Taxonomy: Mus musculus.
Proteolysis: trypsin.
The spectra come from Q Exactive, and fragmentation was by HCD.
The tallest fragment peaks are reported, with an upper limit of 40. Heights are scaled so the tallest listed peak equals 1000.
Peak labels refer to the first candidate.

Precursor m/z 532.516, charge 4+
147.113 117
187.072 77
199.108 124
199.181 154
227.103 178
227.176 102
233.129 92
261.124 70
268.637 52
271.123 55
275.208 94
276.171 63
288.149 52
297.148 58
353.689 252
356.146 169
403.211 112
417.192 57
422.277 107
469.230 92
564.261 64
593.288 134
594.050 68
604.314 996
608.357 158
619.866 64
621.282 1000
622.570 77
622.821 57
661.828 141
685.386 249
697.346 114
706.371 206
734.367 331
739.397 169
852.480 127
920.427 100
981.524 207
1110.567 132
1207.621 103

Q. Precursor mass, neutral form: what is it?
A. 2126.035 Da, which is the difference m/z − 1.00728 multiplied by 4.

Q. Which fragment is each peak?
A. 147.113 -> y1, 275.208 -> y2, 422.277 -> y3, 608.357 -> y4, 739.397 -> y5, 852.480 -> y6, 981.524 -> y7, 1110.567 -> y8, 1207.621 -> y9, 604.314 -> y9++, 661.828 -> y10++, 697.346 -> y11++, 288.149 -> b2, 417.192 -> b3, 564.261 -> b4, 621.282 -> b5, 734.367 -> b6, 920.427 -> b8, 271.123 -> b2-NH3, 593.288 -> a5, 706.371 -> a6, 187.072 -> int(AD), 199.108 -> int(PE-CO), 227.103 -> int(PE), 276.171 -> int(FK), 356.146 -> int(PEE), 469.230 -> int(PEEI)

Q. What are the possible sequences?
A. MREFGIADPEEIMWFKK, confident